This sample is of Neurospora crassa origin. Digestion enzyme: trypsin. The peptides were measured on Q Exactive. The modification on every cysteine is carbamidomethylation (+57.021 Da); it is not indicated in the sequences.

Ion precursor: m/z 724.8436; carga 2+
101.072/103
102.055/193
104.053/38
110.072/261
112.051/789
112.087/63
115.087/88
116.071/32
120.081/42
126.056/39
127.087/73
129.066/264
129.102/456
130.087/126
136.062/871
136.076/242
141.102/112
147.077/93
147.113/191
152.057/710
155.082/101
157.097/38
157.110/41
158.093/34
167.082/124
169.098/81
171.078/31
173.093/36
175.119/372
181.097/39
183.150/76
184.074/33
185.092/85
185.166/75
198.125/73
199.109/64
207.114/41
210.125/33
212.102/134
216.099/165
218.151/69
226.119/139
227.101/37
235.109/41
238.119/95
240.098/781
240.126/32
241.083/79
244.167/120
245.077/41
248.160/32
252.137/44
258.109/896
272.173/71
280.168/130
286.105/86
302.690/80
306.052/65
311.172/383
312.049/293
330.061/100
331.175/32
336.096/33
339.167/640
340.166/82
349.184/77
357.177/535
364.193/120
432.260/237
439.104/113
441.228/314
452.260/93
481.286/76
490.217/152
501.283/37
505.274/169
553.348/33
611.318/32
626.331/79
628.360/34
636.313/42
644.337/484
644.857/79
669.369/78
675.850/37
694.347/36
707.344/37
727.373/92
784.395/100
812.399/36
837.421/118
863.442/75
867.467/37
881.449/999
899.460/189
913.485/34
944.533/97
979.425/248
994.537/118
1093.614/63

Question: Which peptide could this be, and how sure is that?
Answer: EQVIPGT(+79.97)PDKER
Estimated confidence: 0.99

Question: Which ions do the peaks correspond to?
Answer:
- y1, 175.119
- y3, 432.260
- y5, 644.337
- y8, 979.425
- y8++, 490.217
- b2, 258.109
- b3, 357.177
- y1-H2O, 157.110
- y1-NH3, 158.093
- y5-H2O, 626.331
- y6-H3PO4, 727.373
- y6-H3PO4++, 364.193
- y7-H3PO4, 784.395
- y8-H3PO4, 881.449
- y8-H3PO4++, 441.228
- y9-H3PO4, 994.537
- b2-H2O, 240.098
- b2-NH3, 241.083
- b3-H2O, 339.167
- a1, 102.055
- parent-H3PO4++, 675.850
- int PG-CO, 127.087
- int PG, 155.082
- int PGT(+79.97), 336.096
- immonium Q, 101.072
- immonium R-NH3, 112.087